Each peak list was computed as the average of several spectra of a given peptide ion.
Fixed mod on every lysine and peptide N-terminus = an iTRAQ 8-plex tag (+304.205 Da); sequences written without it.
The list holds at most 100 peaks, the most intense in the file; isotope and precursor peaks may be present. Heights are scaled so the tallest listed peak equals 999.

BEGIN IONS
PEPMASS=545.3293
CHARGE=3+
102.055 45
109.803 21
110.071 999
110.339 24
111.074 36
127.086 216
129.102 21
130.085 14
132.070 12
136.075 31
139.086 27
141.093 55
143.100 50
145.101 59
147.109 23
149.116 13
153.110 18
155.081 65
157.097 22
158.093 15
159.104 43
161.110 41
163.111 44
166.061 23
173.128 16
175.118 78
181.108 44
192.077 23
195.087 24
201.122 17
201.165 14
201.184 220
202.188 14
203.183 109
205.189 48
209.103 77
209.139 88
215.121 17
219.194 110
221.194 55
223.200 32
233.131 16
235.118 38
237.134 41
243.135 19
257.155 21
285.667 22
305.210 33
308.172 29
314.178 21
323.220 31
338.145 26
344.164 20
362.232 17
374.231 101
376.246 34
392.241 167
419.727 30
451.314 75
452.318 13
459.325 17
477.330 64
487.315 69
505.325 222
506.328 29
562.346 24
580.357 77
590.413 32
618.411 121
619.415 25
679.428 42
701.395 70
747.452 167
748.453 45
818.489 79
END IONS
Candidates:
  SLIEAHVEK	moderate, 70%
  SLIQ[+0.9840]AHVEK	very weak, 20%
More than one sequence is compatible with the scan.
Ion assignments (top candidate):
102.055	immonium E
110.071	immonium H
111.074	immonium H isotope
181.108	internal AH-CO
209.103	internal AH
209.139	internal HV-CO
237.134	internal HV
243.135	internal IE
305.210	tag ion
308.172	internal AHV
338.145	internal EAH
392.241	b1
451.314	y1
452.318	y1 isotope
477.330	a2
487.315	b2-H2O
505.325	b2
506.328	b2 isotope
562.346	y2-H2O
580.357	y2
590.413	a3
618.411	b3
619.415	b3 isotope
679.428	y3
747.452	b4
748.453	b4 isotope
818.489	b5

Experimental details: The biological material was derived from Arabidopsis thaliana. How were the ions fragmented? By HCD.